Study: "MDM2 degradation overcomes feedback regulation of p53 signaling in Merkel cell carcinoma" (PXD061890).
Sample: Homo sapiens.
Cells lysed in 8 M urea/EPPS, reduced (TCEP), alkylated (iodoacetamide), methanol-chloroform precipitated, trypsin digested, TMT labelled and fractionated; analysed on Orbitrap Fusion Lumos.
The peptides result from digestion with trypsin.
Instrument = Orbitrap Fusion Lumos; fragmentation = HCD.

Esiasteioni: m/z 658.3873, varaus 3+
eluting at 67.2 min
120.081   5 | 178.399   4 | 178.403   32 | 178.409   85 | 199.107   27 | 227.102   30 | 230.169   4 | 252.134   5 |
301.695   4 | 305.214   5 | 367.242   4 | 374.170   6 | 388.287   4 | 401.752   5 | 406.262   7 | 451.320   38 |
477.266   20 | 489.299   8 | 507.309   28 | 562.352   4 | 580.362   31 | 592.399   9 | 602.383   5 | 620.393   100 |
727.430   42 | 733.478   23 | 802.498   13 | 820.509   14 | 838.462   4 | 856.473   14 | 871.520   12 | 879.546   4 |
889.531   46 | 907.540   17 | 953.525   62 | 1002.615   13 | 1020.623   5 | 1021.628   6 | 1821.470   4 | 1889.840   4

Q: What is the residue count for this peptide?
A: A total of 12 residues.

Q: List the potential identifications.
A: [+304.2071]-TTIISSLPEFEK[+304.2071]
How sure: confident

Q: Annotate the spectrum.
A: 451.320 (y1 +K[+304.2071]) | 580.362 (y2 +E) | 727.430 (y3 +F) | 856.473 (y4 +E) | 953.525 (y5 +P) | 477.266 (y5++) | 406.262 (b1 +[+304.2071]-T) | 507.309 (b2 +T) | 620.393 (b3 +I) | 733.478 (b4 +I) | 820.509 (b5 +S) | 907.540 (b6 +S) | 1020.623 (b7 +L) | 562.352 (y2-H2O) | 838.462 (y4-H2O) | 489.299 (b2-H2O) | 602.383 (b3-H2O) | 802.498 (b5-H2O) | 889.531 (b6-H2O) | 1002.615 (b7-H2O) | 592.399 (a3) | 879.546 (a6) | 199.107 (internal-PE-CO) | 227.102 (internal-PE) | 374.170 (internal-PEF) | 120.081 (Imm-F) | 305.214 (tag ion) | 1021.628 (b7 M+1)

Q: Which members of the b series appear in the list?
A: b1, b2, b3, b4, b5, b6 and b7.

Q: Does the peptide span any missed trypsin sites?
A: No, none.